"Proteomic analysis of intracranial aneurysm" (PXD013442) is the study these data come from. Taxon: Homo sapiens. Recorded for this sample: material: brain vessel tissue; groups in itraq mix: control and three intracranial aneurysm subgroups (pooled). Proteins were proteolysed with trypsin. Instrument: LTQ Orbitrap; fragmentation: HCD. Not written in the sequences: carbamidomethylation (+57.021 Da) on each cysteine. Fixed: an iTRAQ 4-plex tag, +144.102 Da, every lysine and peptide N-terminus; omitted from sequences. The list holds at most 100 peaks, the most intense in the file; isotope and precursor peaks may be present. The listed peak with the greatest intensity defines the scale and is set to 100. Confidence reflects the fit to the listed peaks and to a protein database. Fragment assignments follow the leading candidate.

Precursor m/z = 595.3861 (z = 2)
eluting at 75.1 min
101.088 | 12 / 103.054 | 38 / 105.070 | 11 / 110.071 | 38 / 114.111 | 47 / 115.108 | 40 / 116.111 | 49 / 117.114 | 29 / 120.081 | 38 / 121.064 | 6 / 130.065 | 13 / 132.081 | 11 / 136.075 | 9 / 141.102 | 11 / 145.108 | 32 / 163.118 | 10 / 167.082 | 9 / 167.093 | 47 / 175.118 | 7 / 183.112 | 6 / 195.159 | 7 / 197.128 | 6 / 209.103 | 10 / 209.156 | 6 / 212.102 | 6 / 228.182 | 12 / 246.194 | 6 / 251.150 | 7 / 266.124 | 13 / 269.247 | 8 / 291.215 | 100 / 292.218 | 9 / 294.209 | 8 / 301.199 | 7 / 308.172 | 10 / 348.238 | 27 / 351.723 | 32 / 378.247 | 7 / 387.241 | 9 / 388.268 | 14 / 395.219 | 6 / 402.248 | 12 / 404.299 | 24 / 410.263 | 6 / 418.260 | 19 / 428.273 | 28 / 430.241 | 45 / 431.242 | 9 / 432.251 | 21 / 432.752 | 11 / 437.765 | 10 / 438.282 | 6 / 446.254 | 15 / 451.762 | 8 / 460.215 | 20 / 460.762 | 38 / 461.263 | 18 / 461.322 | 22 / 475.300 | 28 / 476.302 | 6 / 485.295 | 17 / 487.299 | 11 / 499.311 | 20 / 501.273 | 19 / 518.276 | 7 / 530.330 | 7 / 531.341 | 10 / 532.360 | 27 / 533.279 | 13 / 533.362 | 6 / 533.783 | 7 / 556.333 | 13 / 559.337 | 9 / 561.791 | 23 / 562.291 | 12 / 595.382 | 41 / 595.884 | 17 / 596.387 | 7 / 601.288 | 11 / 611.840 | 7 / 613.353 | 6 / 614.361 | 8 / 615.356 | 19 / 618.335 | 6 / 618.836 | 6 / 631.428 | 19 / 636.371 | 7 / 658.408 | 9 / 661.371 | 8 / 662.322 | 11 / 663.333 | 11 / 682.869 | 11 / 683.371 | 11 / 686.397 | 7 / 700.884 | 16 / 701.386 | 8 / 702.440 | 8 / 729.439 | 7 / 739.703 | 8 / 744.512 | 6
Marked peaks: y1 +K = 291.215 | y2 +G = 348.238 | y3 +L = 461.322 | y4 +A = 532.360 | y5 +V = 631.428 | y6 +L = 744.512 | b3 +GPF = 446.254 | b4 +L = 559.337 | b5 +V = 658.408 | b6 +A = 729.439 | a3 = 418.260 | a4 = 531.341 | parent++ = 595.382 | imm. F = 120.081 | cleaved tag = 145.108 | reporter ion = 114.111 | reporter ion = 115.108 | reporter ion = 116.111 | reporter ion = 117.114 | y1 isotope = 292.218 | y4 isotope = 533.362 | parent++ isotope = 595.884 | parent++ 2nd isotope = 596.387
Rank 1: GPFLVALGK
How sure: very likely
Molecular formula: C52[13C]6H96N12[15N]2O12 | Theoretical neutral mass: 1188.7474 Da | Explained intensity: 37% | Bond coverage: 6 of 8 | From protein: PDZ and LIM domain protein 5 (PDLIM5, Q96HC4) | Protein positions: 429-437